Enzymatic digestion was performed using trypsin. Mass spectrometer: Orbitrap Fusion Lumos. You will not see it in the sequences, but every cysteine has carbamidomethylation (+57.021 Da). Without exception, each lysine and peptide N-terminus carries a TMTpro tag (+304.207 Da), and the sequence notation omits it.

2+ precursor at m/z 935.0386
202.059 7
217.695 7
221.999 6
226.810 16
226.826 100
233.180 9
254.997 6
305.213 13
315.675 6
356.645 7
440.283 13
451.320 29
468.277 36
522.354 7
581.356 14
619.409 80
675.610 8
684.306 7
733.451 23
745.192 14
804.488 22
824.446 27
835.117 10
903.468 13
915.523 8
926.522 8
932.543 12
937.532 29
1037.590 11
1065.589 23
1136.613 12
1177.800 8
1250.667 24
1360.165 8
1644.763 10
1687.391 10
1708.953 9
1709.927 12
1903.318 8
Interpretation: YINELQANPAK (99%)
Mods: only the fixed ones
Molecular formula: C72[13C]14H139N17[15N]4O24
Precursor error: -1.4 ppm
Explained intensity: 58%
Backbone bonds with an ion: 9 of 10
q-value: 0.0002
Precursor neutral mass: 1868.063 Da
Order taken from the database: N3-E4
Matched peaks: cleaved tag at 305.21; a1 at 440.28; y1 at 451.32; b1 at 468.28; y2 at 522.35; b2 at 581.36; y3 at 619.41; y4 at 733.45; y5 at 804.49; b4 at 824.45; y6-NH3 at 915.52; prec-NH3++ at 926.52; y6 at 932.54; b5 at 937.53; a6 at 1037.59; b6 at 1065.59; b7 at 1136.61; b8 at 1250.67